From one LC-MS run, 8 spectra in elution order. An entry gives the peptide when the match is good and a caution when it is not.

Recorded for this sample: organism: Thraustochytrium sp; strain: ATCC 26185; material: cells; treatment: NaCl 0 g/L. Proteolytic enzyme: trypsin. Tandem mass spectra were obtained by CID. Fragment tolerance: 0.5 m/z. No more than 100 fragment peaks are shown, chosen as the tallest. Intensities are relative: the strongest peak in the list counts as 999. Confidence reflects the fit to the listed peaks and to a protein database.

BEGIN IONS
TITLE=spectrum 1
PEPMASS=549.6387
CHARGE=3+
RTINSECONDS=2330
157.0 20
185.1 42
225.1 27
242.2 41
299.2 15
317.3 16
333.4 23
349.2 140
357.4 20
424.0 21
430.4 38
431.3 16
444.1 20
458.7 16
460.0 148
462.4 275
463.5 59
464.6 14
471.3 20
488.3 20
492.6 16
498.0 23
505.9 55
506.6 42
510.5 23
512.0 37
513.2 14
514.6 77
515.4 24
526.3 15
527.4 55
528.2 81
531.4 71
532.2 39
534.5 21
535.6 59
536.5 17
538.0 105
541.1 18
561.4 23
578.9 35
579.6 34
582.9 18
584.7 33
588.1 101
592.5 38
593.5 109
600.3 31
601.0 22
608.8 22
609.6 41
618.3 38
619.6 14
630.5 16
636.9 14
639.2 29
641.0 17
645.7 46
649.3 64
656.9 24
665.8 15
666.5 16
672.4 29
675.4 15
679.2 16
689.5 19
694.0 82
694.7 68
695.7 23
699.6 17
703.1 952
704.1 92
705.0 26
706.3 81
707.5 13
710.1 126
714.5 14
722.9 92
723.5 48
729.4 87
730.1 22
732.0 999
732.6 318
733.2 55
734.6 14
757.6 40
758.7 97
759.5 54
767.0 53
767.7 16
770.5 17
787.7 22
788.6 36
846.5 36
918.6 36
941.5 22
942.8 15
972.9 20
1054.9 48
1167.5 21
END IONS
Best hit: LQDDISKLDGVISSR picked at isotope +1
Est. probability: 0.99
Measured neutral mass: 1645.894 Da (M+1 peak) | Residues the ladder does not order: L8-D9, S13-R15
What each peak is: 703.1 is y13(2+), 462.4 is y4, 349.2 is y3, 588.1 is y11(2+), 694.0 is y13-18(2+), 531.4 is y10(2+), 463.5 is y4 isotope, 767.0 is y14(2+), 242.2 is b2, 618.3 is y6, 846.5 is y8, 672.4 is b6, 561.4 is y5, 424.0 is y8(2+)

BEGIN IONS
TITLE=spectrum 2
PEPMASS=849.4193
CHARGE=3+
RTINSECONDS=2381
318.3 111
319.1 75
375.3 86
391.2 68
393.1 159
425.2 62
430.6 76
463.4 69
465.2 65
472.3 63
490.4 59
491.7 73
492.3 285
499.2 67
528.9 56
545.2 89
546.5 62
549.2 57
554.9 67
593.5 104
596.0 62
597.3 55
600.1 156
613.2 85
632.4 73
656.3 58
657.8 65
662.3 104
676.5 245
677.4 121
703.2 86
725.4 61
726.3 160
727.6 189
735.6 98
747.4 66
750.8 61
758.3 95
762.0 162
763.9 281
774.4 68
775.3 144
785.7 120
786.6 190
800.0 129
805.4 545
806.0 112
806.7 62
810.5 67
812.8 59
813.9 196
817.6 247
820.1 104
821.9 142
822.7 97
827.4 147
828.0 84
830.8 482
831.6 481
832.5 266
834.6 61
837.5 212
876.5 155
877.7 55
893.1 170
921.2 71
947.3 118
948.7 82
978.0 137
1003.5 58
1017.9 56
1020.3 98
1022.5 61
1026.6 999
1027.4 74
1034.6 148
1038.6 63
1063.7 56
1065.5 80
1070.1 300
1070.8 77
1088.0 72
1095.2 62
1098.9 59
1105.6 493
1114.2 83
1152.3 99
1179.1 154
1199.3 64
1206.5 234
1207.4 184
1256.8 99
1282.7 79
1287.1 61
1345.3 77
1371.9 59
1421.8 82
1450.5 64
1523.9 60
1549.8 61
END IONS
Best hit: STM[Oxidation]ASPAVGYGGVHALEQQDIIER picked at isotope +1
Est. probability: 0.99
Measured neutral mass: 2545.236 Da (M+1 peak) | Residues the ladder does not order: G9-G11, H14-L16, E17-R24
What each peak is: 1026.6 is y19(2+), 1105.6 is y21(2+), 1070.1 is y20(2+), 676.5 is y11(2+), 813.9 is b17-18(2+), 786.6 is y22(3+), 893.1 is y16(2+), 726.3 is y12(2+), 1179.1 is y22(2+), 978.0 is y18(2+), 662.3 is b7, 820.1 is y23(3+), 758.3 is b16(2+), 1038.6 is b11

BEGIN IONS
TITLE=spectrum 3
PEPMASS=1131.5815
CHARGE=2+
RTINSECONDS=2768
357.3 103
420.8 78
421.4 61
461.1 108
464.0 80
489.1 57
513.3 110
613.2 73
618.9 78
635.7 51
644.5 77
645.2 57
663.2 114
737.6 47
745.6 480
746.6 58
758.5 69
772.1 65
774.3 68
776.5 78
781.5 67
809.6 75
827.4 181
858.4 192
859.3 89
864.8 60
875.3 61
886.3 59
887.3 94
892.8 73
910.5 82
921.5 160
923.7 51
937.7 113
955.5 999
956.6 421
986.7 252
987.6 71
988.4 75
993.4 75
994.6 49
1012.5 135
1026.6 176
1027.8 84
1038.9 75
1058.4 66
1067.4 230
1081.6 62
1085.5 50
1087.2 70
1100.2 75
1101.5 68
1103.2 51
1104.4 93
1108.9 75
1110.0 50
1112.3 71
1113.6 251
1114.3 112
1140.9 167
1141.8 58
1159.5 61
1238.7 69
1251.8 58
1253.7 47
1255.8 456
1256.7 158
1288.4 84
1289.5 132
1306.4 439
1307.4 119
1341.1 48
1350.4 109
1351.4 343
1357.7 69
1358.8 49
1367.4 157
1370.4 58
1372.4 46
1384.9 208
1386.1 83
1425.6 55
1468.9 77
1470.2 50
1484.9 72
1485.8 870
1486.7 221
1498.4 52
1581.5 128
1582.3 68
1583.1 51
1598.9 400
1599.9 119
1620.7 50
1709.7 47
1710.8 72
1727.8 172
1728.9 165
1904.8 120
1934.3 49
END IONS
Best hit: AGYELEITEDNAPITMRPLK picked at isotope +1
Est. probability: 0.99
Measured neutral mass: 2261.148 Da (M+1 peak) | Residues the ladder does not order: A1-G2, Y3-E4, P18-K20
What each peak is: 955.5 is y8, 1485.8 is y13, 745.6 is y6, 1255.8 is y11, 1306.4 is b12, 956.6 is y8 isotope, 1598.9 is y14, 1067.4 is y18(2+), 1486.7 is y13 isotope, 1384.9 is y12, 858.4 is y7, 1026.6 is y9, 1727.8 is y15, 1140.9 is y10, 1728.9 is y15 isotope, 921.5 is y16(2+), 1256.7 is y11 isotope, 1289.5 is b12-17, 1904.8 is b17, 1307.4 is b12 isotope, 1599.9 is y14 isotope, 663.2 is b6, 513.3 is y4, 357.3 is y3, 1288.4 is b12-18, 1386.1 is y12 isotope, 776.5 is b7, 644.5 is y5, 1468.9 is y13-17, 988.4 is b9-18, 1710.8 is y15-17, 1238.7 is y11-17, 758.5 is b7-18, 746.6 is y6 isotope, 1141.8 is y10 isotope, 645.2 is b6-18

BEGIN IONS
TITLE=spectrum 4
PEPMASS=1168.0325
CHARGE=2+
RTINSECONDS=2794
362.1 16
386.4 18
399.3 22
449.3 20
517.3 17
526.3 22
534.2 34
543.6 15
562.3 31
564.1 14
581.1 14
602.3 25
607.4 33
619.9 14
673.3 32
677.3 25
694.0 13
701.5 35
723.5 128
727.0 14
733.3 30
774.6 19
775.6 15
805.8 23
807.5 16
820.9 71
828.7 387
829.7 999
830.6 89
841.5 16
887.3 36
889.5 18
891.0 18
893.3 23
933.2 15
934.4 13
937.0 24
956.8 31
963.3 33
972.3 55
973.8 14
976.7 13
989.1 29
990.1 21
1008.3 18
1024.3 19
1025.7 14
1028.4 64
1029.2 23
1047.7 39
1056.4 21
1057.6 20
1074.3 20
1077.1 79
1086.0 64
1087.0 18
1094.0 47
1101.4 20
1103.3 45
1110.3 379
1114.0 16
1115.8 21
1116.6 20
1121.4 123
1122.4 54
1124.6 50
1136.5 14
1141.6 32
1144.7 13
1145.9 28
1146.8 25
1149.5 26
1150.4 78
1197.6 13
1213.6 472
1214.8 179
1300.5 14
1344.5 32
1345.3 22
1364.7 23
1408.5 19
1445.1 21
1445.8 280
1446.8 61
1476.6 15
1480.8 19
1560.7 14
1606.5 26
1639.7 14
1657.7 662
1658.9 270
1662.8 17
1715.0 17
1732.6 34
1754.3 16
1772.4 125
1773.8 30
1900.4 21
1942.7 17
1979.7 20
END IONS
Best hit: DYLGIDPDTMPC[Carbamidomethyl]KPETYRY picked at isotope +1
Est. probability: 0.99
Measured neutral mass: 2334.050 Da (M+1 peak) | Residues the ladder does not order: Y2-I5, P7-D8, P11-E15, T16-Y19
What each peak is: 829.7 is y13(2+), 1657.7 is y13, 1213.6 is y9, 1110.3 is y18(2+), 1445.8 is y11, 1658.9 is y13 isotope, 1214.8 is y9 isotope, 723.5 is y11(2+), 1772.4 is y14, 1121.4 is b10, 1446.8 is y11 isotope, 1122.4 is b10 isotope, 534.2 is a5, 1732.6 is b15, 607.4 is y9(2+), 1344.5 is y10, 562.3 is b5, 677.3 is b6, 602.3 is y4

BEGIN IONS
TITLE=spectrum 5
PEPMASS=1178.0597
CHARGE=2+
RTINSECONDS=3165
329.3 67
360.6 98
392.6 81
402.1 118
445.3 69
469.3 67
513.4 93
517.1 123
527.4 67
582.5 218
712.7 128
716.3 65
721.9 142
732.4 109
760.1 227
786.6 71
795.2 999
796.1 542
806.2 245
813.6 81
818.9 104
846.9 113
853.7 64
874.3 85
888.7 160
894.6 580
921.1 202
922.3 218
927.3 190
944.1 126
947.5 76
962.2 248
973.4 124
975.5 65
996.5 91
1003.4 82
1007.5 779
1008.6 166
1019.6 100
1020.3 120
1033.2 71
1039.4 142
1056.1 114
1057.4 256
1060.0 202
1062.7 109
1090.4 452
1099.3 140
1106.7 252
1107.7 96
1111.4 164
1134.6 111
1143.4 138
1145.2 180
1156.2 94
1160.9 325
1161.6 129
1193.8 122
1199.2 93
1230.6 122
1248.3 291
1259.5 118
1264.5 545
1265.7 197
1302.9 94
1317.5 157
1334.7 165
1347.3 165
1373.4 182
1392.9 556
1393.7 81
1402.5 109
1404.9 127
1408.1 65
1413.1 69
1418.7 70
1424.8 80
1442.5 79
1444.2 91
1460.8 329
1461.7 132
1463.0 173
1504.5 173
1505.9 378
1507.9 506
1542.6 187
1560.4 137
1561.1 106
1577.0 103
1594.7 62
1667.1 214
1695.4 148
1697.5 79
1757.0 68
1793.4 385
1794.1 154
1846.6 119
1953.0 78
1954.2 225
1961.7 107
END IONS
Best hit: LQC[Carbamidomethyl]C[Carbamidomethyl]PTSDGAASVIVASEDFVK picked at isotope +1
Est. probability: 0.99
Measured neutral mass: 2354.105 Da (M+1 peak) | Residues the ladder does not order: L1-C3, C4-T6, G9-A10, A16-E18, F20-K22
What each peak is: 795.2 is y7, 1007.5 is y9, 894.6 is y8, 1392.9 is y14, 1264.5 is y12, 796.1 is y7 isotope, 1507.9 is y15, 1090.4 is b10, 1460.8 is b14, 1248.3 is b12, 1106.7 is y10, 962.2 is b8, 760.1 is b6, 1265.7 is y12 isotope, 1542.6 is b15-17, 1008.6 is y9 isotope, 1143.4 is b11-18, 1461.7 is b14 isotope, 1161.6 is b11, 1193.8 is y11, 1846.6 is b18, 402.1 is b3, 732.4 is a6, 1961.7 is b19, 1107.7 is y10 isotope, 1393.7 is y14 isotope, 1442.5 is b14-18, 1953.0 is y19, 1594.7 is y16

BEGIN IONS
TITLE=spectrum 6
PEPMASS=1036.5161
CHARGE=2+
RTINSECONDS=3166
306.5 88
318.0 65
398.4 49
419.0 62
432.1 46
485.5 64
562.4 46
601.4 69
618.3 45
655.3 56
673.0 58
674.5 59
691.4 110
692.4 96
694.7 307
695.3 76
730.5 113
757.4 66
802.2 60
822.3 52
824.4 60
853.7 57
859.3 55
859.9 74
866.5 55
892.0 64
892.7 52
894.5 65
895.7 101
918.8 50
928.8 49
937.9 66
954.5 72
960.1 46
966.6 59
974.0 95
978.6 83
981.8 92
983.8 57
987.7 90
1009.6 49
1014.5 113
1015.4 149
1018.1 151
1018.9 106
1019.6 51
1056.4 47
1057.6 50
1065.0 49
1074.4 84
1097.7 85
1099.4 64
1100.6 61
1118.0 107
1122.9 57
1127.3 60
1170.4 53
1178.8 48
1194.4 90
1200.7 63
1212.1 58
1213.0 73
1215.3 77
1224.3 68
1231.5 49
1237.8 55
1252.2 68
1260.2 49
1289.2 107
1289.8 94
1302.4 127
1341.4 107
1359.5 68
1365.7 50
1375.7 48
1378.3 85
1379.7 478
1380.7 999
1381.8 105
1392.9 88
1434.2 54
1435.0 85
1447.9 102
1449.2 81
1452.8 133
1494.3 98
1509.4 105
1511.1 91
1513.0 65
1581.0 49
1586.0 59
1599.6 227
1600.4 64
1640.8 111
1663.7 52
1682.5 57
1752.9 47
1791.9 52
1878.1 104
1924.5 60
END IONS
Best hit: GLDSVFYTNSGAEAVENAVK picked at isotope +1
Est. probability: 0.80
Other possibilities: another sequence or form (confidence 0.20)
Measured neutral mass: 2071.018 Da (M+1 peak)
What each peak is: 1599.6 is y15, 1452.8 is y14, 730.5 is y7, 1640.8 is b16, 1289.8 is y13, 987.7 is y10, 1194.4 is b12-18, 1074.4 is y11, 601.4 is b6-18, 1600.4 is y15 isotope, 859.3 is y8, 1057.6 is y11-17

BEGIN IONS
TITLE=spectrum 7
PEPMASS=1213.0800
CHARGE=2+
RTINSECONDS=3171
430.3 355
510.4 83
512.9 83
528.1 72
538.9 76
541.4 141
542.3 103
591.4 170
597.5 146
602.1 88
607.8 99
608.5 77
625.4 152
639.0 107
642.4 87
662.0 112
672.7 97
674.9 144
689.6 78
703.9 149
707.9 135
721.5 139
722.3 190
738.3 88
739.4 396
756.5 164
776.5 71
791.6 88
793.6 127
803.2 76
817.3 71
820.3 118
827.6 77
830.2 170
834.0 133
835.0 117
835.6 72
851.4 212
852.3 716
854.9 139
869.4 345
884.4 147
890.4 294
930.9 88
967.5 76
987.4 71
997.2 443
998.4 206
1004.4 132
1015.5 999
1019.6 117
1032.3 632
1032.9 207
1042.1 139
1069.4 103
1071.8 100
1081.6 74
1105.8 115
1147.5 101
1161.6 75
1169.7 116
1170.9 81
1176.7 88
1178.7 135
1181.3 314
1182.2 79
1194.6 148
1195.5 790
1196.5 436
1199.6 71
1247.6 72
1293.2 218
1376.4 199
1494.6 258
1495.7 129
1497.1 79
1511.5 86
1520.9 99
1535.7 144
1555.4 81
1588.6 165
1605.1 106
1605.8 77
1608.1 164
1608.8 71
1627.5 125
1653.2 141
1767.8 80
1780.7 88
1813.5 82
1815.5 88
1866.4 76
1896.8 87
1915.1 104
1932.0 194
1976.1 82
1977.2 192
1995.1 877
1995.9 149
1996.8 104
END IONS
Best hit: ITQAGGEC[Carbamidomethyl]LTFDQLAM[Oxidation]LEPEGK picked at isotope +1
Est. probability: 0.80
Other possibilities: ITQAGGEC[Carbamidomethyl]LTFDQ[Deamidated]LAM[Oxidation]LEPEGK (confidence 0.15)
Measured neutral mass: 2424.145 Da (M+1 peak)
What each peak is, assuming the first: 1995.1 is b18, 997.2 is y18-18(2+), 430.3 is y4, 890.4 is y8, 1494.6 is y13, 884.4 is y15(2+), 1178.7 is b11, 1495.7 is y13 isotope, 1105.8 is y20(2+), 1896.8 is y16, 510.4 is b6-18, 1767.8 is y15, 1605.8 is b15, 1161.6 is b11-17, 528.1 is b6, 817.3 is b8

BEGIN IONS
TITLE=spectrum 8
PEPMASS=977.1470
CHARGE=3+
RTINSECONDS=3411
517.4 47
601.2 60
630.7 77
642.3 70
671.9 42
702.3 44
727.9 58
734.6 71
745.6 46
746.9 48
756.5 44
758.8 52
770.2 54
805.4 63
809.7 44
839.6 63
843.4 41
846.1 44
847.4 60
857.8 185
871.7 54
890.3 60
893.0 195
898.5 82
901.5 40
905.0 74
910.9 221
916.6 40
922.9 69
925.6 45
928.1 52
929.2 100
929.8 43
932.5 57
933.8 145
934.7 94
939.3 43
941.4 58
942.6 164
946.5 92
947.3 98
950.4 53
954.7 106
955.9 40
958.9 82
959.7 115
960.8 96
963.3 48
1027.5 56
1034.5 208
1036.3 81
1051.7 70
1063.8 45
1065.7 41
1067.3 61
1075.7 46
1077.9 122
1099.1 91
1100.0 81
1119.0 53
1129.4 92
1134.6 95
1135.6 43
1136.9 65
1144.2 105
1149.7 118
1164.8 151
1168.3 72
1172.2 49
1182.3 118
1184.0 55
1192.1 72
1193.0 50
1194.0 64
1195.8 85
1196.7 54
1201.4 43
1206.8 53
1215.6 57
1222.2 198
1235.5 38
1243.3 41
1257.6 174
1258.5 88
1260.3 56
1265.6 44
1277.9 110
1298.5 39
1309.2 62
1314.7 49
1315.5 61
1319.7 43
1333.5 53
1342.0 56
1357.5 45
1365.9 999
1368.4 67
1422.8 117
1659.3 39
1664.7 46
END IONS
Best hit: VVTDADMEAIVADEIYQPEHVWELR picked at isotope +1
Est. probability: 0.99
Measured neutral mass: 2928.419 Da (M+1 peak) | Residues the ladder does not order: T3-D4, A9-I10, D13-Q17, P18-E19, V21-R25
What each peak is: 1365.9 is y23(2+), 910.9 is y23(3+), 1034.5 is y17(2+), 1222.2 is y20(2+), 893.0 is y14(2+), 857.8 is y13(2+), 1257.6 is y21(2+), 942.6 is y15(2+), 1164.8 is y19(2+), 1099.1 is y18(2+), 839.6 is y6, 601.2 is b6, 1215.6 is b12, 1027.5 is b10-18, 702.3 is y5, 1065.7 is y8